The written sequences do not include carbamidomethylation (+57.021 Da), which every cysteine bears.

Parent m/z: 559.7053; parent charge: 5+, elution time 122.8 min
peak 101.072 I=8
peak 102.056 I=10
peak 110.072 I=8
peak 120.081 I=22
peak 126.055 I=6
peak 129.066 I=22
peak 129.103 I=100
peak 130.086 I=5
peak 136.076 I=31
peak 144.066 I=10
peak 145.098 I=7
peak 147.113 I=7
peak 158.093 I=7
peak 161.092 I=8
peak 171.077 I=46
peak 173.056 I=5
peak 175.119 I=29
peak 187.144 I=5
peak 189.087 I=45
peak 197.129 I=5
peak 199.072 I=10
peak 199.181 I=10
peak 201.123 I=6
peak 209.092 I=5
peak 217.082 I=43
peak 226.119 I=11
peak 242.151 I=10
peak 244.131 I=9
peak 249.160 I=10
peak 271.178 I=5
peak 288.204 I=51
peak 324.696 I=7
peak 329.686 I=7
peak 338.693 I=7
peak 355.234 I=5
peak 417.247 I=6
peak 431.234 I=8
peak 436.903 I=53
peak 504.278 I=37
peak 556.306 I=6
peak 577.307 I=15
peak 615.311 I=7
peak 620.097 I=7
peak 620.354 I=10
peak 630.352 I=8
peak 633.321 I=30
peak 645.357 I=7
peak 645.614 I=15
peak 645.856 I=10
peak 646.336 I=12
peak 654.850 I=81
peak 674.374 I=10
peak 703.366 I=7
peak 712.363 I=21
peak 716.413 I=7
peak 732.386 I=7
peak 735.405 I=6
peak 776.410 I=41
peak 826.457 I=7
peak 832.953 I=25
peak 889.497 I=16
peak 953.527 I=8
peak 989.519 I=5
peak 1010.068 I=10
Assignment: TDTSDKKLQLIKDYREKVESELR - 99%
Chemical formula: C120H204N34O42
Monoisotopic mass: 2793.4872 Da
Taxon: Homo sapiens
Precursor neutral mass: 2793.490 Da
Stretches of unproven order: T1-D2, S4-K6, Y14-R15, E16-K17
Peak assignments:
peak 101.072 I=8 (imm(Q))
peak 102.056 I=10 (imm(E))
peak 110.072 I=8 (unassigned)
peak 120.081 I=22 (unassigned)
peak 126.055 I=6 (unassigned)
peak 129.066 I=22 (unassigned)
peak 129.103 I=100 (unassigned)
peak 130.086 I=5 (unassigned)
peak 136.076 I=31 (imm(Y))
peak 144.066 I=10 (unassigned)
peak 145.098 I=7 (unassigned)
peak 147.113 I=7 (unassigned)
peak 158.093 I=7 (y1-NH3)
peak 161.092 I=8 (unassigned)
peak 171.077 I=46 (unassigned)
peak 173.056 I=5 (unassigned)
peak 175.119 I=29 (y1)
peak 187.144 I=5 (unassigned)
peak 189.087 I=45 (a2)
peak 197.129 I=5 (unassigned)
peak 199.072 I=10 (b2-H2O)
peak 199.181 I=10 (unassigned)
peak 201.123 I=6 (unassigned)
peak 209.092 I=5 (unassigned)
peak 217.082 I=43 (b2)
peak 226.119 I=11 (unassigned)
peak 242.151 I=10 (internal LQ)
peak 244.131 I=9 (y4-NH3++)
peak 249.160 I=10 (unassigned)
peak 271.178 I=5 (y2-NH3)
peak 288.204 I=51 (y2)
peak 324.696 I=7 (unassigned)
peak 329.686 I=7 (unassigned)
peak 338.693 I=7 (unassigned)
peak 355.234 I=5 (internal LQL)
peak 417.247 I=6 (y3)
peak 431.234 I=8 (unassigned)
peak 436.903 I=53 (y10+++)
peak 504.278 I=37 (y4)
peak 556.306 I=6 (parent-NH3^5)
peak 577.307 I=15 (internal YREK)
peak 615.311 I=7 (y5-H2O)
peak 620.097 I=7 (unassigned)
peak 620.354 I=10 (unassigned)
peak 630.352 I=8 (unassigned)
peak 633.321 I=30 (y5)
peak 645.357 I=7 (unassigned)
peak 645.614 I=15 (unassigned)
peak 645.856 I=10 (unassigned)
peak 646.336 I=12 (y10-NH3++)
peak 654.850 I=81 (y10++)
peak 674.374 I=10 (unassigned)
peak 703.366 I=7 (unassigned)
peak 712.363 I=21 (y11++)
peak 716.413 I=7 (y17+++)
peak 732.386 I=7 (y6)
peak 735.405 I=6 (unassigned)
peak 776.410 I=41 (y12++)
peak 826.457 I=7 (y20+++)
peak 832.953 I=25 (y13++)
peak 889.497 I=16 (y14++)
peak 953.527 I=8 (y15++)
peak 989.519 I=5 (y8)
peak 1010.068 I=10 (y16++)

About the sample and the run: Source species: Homo sapiens. Sample details: material: peripheral blood mononuclear cells; treatment: inflammatory stimulation; extract: cytoplasmic protein fraction; method: Q Exactive, shotgun LC-MS/MS. Proteins were subjected to digestion with trypsin. Spectra were acquired by HCD fragmentation.